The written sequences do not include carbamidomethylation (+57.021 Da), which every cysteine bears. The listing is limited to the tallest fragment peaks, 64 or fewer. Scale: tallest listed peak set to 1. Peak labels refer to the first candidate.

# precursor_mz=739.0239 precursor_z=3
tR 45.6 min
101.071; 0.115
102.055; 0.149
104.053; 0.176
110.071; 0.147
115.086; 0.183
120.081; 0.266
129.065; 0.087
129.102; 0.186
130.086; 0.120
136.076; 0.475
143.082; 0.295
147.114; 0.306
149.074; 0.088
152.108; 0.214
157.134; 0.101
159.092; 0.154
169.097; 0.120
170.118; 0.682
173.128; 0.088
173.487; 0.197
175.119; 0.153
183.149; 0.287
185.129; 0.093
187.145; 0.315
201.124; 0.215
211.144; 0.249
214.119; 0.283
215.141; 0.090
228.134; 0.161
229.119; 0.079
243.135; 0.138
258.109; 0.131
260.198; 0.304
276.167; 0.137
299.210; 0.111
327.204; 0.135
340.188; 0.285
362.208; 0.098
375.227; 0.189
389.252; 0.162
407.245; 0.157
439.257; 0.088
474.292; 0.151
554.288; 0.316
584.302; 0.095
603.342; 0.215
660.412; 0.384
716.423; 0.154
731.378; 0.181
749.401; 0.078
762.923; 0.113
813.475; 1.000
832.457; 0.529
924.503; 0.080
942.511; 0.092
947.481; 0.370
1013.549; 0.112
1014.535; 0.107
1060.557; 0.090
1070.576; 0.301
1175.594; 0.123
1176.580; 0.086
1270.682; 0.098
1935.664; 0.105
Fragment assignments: 832.46 = y7, 136.08 = imm(Y), 660.41 = y5, 947.48 = y8, 120.08 = imm(F), 104.05 = imm(M), 389.25 = y3, 228.13 = b2, 159.09 = imm(W), 175.12 = y1, 276.17 = y2, 1175.59 = y10, 1060.56 = y9
Best match: LNWAFNMYDLDGDGK[+86.0368]ITR
Match probability: 0.90
Calculated mass: 2214.0416 Da; Precursor error: +3.8 ppm; Intensity explained: 25%; Bonds covered: 9 of 17; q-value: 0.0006; Species: Mus musculus; Neutral mass: 2214.050 Da

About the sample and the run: Source species: Mus musculus. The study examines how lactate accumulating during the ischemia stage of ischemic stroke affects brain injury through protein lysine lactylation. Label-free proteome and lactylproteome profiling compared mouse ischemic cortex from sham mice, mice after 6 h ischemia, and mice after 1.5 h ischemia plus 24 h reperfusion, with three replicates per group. Digestion was done with trypsin. Acquired on Q Exactive Plus with HCD.